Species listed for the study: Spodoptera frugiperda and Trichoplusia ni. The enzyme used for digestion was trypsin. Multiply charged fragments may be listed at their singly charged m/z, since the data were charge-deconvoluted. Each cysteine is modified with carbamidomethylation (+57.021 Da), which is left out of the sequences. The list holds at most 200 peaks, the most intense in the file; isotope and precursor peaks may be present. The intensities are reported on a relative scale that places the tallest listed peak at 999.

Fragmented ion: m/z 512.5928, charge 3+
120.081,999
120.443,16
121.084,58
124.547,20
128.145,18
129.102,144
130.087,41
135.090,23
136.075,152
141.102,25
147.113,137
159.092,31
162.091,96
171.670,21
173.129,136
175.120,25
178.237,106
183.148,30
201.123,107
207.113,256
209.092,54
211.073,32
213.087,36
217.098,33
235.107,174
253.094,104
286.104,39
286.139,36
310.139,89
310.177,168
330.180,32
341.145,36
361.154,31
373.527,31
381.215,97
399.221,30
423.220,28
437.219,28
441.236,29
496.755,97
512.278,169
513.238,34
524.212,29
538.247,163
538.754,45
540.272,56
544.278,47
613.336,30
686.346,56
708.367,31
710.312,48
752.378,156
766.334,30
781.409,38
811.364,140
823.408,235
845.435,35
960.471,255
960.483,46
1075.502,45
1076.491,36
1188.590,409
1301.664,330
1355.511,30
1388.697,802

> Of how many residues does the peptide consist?
Residues: 13.

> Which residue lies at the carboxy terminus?
That is lysine (K).

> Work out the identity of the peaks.
147.113: y1 +K
310.177: y2 +Y
381.215: y3 +A
544.278: y4 +Y
752.378: y6 +AH
823.408: y7 +A
960.471: y8 +H
1075.502: y9 +D
538.247: y9^2+
1188.590: y10 +L
1301.664: y11 +L
1388.697: y12 +S
235.107: b2 +FS
496.755: b9^2+
129.102: y1-H2O
130.087: y1-NH3
686.346: y12-NH3^2+
217.098: b2-H2O
330.180: b3-H2O
207.113: a2
173.129: internal SL-CO
201.123: internal SL
253.094: internal DH
120.081: immonium F
136.075: immonium Y
121.084: immonium F 13C

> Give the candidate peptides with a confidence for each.
#1 FSLLDHAAHYAYK: 99%

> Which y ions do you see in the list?
y1, y2, y3, y4, y6, y7, y8, y9, y10, y11 and y12.

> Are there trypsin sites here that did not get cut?
None were missed.

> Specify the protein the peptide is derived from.
Cell division cycle protein 23 homolog (LOC118273614, A0A9R0DB09, Spodoptera frugiperda), residues 509 to 521 (shared; other genes: 2).

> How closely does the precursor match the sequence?
Compared with the calculated m/z (512.5929), the error amounts to -0.2 ppm.